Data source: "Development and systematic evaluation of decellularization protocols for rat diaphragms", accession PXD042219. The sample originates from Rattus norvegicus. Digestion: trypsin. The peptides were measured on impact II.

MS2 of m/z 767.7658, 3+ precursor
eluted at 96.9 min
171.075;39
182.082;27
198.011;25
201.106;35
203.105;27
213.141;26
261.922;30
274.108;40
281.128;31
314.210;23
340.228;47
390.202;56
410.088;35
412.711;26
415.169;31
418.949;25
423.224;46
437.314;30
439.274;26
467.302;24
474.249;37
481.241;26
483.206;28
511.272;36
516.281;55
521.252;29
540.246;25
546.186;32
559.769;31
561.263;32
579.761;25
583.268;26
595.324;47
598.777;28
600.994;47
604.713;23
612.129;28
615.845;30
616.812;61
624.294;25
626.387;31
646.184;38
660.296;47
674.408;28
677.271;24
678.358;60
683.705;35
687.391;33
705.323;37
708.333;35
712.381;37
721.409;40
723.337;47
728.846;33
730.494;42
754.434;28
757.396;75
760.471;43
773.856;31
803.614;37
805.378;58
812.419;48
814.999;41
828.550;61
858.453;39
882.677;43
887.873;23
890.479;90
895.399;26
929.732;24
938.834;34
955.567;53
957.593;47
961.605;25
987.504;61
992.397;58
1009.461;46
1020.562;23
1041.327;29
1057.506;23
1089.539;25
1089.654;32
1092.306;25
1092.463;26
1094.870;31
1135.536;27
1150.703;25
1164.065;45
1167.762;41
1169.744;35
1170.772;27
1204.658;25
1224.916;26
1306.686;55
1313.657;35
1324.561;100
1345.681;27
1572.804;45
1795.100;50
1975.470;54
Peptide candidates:
1. VSAQNTFGISEPLEVASVVIIK: 0.60
Peak assignments: 828.550 is y_8+ | 957.593 is y_9+ | 805.378 is b_8+ | 1572.804 is b_15+ | 1150.703 is y_11-NH3+ | 987.504 is b_10-H2O+